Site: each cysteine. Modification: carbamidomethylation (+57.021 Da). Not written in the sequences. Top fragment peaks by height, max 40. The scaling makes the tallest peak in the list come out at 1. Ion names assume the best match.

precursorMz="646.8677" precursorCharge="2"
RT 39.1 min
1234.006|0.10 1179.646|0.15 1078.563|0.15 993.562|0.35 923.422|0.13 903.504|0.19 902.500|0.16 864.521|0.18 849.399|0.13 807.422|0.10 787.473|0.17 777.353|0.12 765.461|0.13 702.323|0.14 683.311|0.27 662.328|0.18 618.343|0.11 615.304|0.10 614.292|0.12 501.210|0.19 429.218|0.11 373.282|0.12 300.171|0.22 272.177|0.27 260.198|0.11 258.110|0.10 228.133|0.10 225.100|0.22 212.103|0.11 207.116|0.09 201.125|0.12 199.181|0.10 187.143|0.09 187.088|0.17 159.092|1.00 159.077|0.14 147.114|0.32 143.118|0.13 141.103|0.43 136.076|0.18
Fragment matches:
147.114	y1
159.077	internal TG
159.092	imm W
260.198	y2
272.177	a2
300.171	b2
373.282	y3
429.218	b3
765.461	y7
864.521	y8
993.562	y9
1179.646	y10
Interpretation: IWEVSTGFLLK
Estimated probability: 0.99
Competing matches: -
Elemental formula: C63H97N13O16
Calculated mass: 1291.7176 Da
Error: +2.5 ppm
Matched intensity: 42%
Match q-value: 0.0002
Precursor neutral mass: 1291.721 Da
Stretches of unproven order: S5-F8
Likely also present: HSFEISFWDSNVNLIK (3+, m/z 645.99): b2 225.100, b4 501.210, b5 614.292, y7 787.473, y8 902.500

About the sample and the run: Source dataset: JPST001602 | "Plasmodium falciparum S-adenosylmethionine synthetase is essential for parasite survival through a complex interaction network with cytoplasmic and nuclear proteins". Proteins were subjected to digestion with trypsin. Ions fragmented via HCD.